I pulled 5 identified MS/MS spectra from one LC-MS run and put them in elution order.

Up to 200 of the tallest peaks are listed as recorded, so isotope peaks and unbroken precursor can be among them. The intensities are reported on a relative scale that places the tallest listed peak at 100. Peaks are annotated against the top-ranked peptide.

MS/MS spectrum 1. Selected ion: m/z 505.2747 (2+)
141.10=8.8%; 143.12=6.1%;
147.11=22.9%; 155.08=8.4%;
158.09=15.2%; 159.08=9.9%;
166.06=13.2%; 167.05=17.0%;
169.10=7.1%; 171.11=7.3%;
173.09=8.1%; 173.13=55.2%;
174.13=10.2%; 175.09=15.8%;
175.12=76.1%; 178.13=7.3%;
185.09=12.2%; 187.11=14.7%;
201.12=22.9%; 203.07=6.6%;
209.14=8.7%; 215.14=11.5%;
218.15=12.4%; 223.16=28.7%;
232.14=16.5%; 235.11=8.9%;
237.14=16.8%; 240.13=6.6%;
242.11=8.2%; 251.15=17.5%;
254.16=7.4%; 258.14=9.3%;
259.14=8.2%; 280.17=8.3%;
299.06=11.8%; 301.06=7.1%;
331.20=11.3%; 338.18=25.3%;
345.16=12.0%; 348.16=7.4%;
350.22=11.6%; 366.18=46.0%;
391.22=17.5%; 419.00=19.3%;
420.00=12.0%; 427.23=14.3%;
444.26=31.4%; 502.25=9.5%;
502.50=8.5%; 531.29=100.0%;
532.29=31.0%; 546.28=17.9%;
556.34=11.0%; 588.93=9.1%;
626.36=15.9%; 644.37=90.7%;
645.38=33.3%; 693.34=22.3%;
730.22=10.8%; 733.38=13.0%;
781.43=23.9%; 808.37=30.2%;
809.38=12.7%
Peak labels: 175.12 y1 +R | 444.26 y4 +PAT | 531.29 y5 +S | 644.37 y6 +I | 781.43 y7 +H | 391.22 y7++ | 366.18 b3 +[+42.0106]-SVH | 240.13 b4++ +I | 158.09 y1-NH3 | 259.14 y2-NH3 | 427.23 y4-NH3 | 626.36 y6-H2O | 348.16 b3-H2O | 201.12 a2 | 338.18 a3 | 141.10 int. PA-CO | 155.08 int. AT-H2O | 169.10 int. PA | 173.09 int. AT | 185.09 int. SP | 209.14 int. VH-CO | 223.16 int. HI-CO | 237.14 int. VH | 251.15 int. HI | 350.22 int. VHI | 532.29 y5 iso1 | 645.38 y6 iso1
Peptide candidates: {"[+42.0106]-SVHISPATR": "99%"}
Error: -0.4 ppm; Intensity explained: 59%; Order taken from the database: S1-V2, P6-T8

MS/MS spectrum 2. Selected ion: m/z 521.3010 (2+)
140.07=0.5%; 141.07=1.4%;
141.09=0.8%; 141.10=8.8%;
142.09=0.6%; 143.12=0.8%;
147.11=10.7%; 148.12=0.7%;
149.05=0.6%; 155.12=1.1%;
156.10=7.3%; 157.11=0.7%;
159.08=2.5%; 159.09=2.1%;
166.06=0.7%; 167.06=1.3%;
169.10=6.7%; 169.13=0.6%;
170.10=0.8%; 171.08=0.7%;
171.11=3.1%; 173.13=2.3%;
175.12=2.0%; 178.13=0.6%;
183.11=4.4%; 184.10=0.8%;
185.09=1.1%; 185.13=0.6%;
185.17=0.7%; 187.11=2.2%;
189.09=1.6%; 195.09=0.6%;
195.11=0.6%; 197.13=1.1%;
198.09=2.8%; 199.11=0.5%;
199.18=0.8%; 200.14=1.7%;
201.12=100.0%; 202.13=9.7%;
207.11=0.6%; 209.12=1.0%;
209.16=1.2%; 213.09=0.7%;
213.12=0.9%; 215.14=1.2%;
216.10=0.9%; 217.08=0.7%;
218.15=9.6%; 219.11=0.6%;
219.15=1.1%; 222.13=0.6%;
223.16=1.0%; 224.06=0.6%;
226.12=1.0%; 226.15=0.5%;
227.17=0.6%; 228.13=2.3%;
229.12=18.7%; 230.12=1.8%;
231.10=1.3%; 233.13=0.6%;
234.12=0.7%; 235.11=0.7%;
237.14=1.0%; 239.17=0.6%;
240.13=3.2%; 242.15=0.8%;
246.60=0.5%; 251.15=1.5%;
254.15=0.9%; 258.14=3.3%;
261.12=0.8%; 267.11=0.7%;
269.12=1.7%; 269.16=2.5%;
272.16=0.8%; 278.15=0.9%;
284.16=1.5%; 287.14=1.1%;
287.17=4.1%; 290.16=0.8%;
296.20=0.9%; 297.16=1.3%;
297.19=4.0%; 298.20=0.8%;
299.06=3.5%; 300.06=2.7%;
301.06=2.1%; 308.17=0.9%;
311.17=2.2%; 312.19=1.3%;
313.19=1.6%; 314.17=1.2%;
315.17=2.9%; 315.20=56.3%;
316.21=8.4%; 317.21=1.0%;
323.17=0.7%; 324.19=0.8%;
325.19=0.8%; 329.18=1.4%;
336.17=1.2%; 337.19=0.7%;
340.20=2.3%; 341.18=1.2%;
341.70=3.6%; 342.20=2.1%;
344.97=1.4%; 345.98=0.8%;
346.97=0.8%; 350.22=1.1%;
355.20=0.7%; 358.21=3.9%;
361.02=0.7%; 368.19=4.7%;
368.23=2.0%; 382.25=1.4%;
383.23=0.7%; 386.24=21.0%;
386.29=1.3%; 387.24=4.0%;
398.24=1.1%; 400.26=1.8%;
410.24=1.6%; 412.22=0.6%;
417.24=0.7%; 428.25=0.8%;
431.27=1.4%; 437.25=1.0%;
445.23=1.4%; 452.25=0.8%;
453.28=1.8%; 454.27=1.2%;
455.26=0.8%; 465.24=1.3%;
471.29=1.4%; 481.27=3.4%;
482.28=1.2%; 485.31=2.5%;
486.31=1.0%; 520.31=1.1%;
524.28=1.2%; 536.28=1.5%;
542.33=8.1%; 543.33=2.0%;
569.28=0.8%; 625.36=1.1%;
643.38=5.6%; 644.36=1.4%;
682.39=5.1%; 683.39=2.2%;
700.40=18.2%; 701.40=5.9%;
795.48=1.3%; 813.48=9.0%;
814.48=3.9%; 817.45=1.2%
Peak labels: 147.11 y1 +K | 218.15 y2 +A | 315.20 y3 +P | 386.24 y4 +A | 485.31 y5 +V | 542.33 y6 +G | 643.38 y7 +T | 700.40 y8 +G | 813.48 y9 +L | 229.12 b2 +DI | 200.14 y2-H2O | 297.19 y3-H2O | 368.23 y4-H2O | 625.36 y7-H2O | 313.19 y7-H2O++ | 682.39 y8-H2O | 341.70 y8-H2O++ | 795.48 y9-H2O | 398.24 y9-H2O++ | 324.19 b3-H2O | 201.12 a2 | 141.07 int. GT-H2O | 141.10 int. AP-CO | 143.12 int. LG-CO | 159.08 int. GT | 169.10 int. AP | 171.11 int. LG | 198.09 int. GTG-H2O | 199.18 int. IL-CO | 216.10 int. GTG | 227.17 int. IL | 228.13 int. GVA | 240.13 int. APA | 254.15 int. LGT-H2O | 258.14 int. TGV | 272.16 int. LGT | 315.17 int. GTGV | 325.19 int. GVAP | 329.18 int. LGTG | 148.12 y1 iso1 | 170.10 int. AP iso1 | 202.13 a2 iso1 | 219.15 y2 iso1 | 230.12 b2 iso1 | 298.20 y3-H2O iso1 | 316.21 y3 iso1 | 317.21 y3 iso2 | 342.20 y8-H2O++ iso1 | 387.24 y4 iso1 | 486.31 y5 iso1 | 543.33 y6 iso1 | 683.39 y8-H2O iso1 | 701.40 y8 iso1 | 814.48 y9 iso1
Peptide candidates: {"DILGTGVAPAK": "99%"}
Error: +0.8 ppm; Intensity explained: 73%; Organism: Madurella mycetomatis; Order taken from the database: D1-I2

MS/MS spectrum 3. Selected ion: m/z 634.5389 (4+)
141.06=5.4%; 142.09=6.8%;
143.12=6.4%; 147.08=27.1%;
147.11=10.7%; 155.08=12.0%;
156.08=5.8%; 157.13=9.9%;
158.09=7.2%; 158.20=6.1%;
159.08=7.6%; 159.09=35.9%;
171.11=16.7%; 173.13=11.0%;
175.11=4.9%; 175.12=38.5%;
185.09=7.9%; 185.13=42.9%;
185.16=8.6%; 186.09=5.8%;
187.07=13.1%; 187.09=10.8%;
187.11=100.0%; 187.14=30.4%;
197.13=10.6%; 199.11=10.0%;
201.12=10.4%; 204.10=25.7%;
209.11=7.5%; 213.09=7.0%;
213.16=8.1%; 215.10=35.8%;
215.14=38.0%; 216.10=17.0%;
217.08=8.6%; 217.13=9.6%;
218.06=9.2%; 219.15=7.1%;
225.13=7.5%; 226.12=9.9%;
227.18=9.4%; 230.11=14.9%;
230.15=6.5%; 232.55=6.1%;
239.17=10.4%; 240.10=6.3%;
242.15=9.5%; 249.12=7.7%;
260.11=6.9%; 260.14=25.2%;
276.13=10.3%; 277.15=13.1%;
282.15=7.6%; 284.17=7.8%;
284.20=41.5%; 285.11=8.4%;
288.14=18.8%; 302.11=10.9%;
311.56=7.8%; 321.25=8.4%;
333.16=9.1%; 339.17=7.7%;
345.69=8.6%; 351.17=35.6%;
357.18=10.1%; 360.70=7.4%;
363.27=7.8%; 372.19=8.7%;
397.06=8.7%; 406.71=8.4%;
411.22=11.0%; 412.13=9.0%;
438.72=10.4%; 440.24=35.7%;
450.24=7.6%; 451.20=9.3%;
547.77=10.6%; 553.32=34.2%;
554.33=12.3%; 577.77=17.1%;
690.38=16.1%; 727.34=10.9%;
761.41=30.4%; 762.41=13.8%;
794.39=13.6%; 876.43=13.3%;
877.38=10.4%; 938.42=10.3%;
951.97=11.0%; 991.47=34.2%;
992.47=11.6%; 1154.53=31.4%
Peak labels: 175.12 y1 +R | 440.24 y4 +GHA | 553.32 y5 +L | 690.38 y6 +H | 345.69 y6++ | 761.41 y7 +A | 876.43 y8 +D | 438.72 y8++ | 991.47 y9 +D | 1154.53 y10 +Y | 577.77 y10++ | 727.34 y13++ +PTT | 215.10 b2 +DV | 158.09 y1-NH3 | 877.38 y16-H2O++ | 187.11 a2 | 357.18 int. GPTT | 451.20 int. TWY | 159.09 Imm-W | 554.33 y5 iso1 | 762.41 y7 iso1 | 992.47 y9 iso1
Peptide candidates: {"DVVTWYTC[+57.0215]GPTTYDDAHLGHAR": "90%"}
Error: -0.8 ppm; Intensity explained: 39%; Organism: Madurella mycetomatis; Order taken from the database: D1-V2, V3-G9, P10-T12, G19-A21

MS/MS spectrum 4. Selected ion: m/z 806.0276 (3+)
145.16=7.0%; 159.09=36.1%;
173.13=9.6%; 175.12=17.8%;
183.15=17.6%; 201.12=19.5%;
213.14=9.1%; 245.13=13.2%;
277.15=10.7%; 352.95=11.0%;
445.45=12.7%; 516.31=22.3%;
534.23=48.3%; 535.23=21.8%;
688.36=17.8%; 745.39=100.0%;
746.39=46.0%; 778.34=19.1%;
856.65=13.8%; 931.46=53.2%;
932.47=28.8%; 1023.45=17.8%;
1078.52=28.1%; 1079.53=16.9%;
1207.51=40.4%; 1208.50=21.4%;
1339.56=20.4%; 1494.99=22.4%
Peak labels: 175.12 y1 +R | 516.31 y4 +EVL | 688.36 y6 +GD | 745.39 y7 +G | 931.46 y8 +W | 1078.52 y9 +F | 534.23 b4 | 778.34 b6 +PF | 1207.51 b11 | 245.13 int. PF | 159.09 Imm-W | 535.23 b4 iso1 | 746.39 y7 iso1 | 932.47 y8 iso1 | 1079.53 y9 iso1
Peptide candidates: {"DRFDPFGEGGEMFWGGDEVLR": "90%"}
Error: +0.8 ppm; Intensity explained: 73%; Organism: Madurella mycetomatis; Order taken from the database: D1-D4, P5-F6, G7-E11, G16-D17, E18-L20

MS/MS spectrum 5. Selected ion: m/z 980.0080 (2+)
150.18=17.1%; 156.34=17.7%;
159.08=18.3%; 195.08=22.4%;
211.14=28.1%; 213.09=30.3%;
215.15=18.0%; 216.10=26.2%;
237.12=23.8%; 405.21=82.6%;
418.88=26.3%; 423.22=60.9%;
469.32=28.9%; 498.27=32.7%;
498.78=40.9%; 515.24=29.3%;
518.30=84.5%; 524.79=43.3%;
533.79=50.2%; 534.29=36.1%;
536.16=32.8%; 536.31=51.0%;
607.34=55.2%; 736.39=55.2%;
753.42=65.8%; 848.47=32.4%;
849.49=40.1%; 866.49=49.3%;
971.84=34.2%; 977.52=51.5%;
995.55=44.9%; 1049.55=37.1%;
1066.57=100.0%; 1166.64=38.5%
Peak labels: 237.12 y2 +FA | 753.42 b7 | 866.49 b8 +I | 995.55 b9 +E | 1066.57 b10 +A | 423.22 b4-NH3 | 536.31 b5-NH3 | 607.34 b6-NH3 | 736.39 b7-NH3 | 848.47 b8-H2O | 977.52 b9-H2O | 1049.55 b10-NH3 | 159.08 int. TG | 211.14 int. PL | 216.10 int. TGG
Peptide candidates: {"QPLTLAEIEAVETGGAAAFA": "90%"}
Error: +0.9 ppm; Intensity explained: 50%; Organism: Madurella mycetomatis; Order taken from the database: Q1-E7, V11-A18, F19-A20

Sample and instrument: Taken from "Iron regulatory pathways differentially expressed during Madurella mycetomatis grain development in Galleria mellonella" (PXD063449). The origin of the sample is Madurella mycetomatis. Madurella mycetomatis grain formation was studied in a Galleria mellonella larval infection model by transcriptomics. Sample details: strain: MM55; material: mycelia; treatment: iron limitation; time: 7 days; medium: iron-deplete yeast nitrogen base with glucose and glutamine, pH 6.5; extract: SDS lysate, FASP tryptic digest. Digestion was done with trypsin. MS/MS on Q Exactive, fragmentation by HCD.